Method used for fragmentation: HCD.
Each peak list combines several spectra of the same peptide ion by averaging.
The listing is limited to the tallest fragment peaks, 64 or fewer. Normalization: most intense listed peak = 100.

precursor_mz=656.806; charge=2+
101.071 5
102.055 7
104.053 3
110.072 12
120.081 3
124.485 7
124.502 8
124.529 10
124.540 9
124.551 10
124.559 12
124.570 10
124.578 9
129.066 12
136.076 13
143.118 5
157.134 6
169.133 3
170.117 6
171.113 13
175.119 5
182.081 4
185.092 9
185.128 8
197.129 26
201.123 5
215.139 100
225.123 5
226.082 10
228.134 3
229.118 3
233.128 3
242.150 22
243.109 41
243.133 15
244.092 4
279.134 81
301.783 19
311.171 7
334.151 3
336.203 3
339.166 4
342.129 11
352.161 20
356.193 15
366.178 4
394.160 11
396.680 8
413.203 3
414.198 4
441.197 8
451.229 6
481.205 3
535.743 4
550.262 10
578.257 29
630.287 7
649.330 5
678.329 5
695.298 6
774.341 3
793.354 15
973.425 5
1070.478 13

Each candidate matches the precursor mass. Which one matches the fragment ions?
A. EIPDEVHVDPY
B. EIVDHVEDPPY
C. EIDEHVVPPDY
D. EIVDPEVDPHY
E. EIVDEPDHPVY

EIPDEVHVDPY, option A.

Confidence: 0.99
Fragment matches: 182.081 -> y1 +Y; 279.134 -> y2 +P; 394.160 -> y3 +D; 630.287 -> y5 +HV; 973.425 -> y8 +DEV; 1070.478 -> y9 +P; 535.743 -> y9++; 243.133 -> b2 +EI; 225.123 -> b2-H2O; 102.055 -> a1; 215.139 -> a2; 336.203 -> int VHV; 342.129 -> int PDE; 352.161 -> int HVD; 366.178 -> int EVH; 441.197 -> int PDEV; 451.229 -> int VHVD; 481.205 -> int DEVH; 578.257 -> int PDEVH; 110.072 -> imm H; 136.076 -> imm Y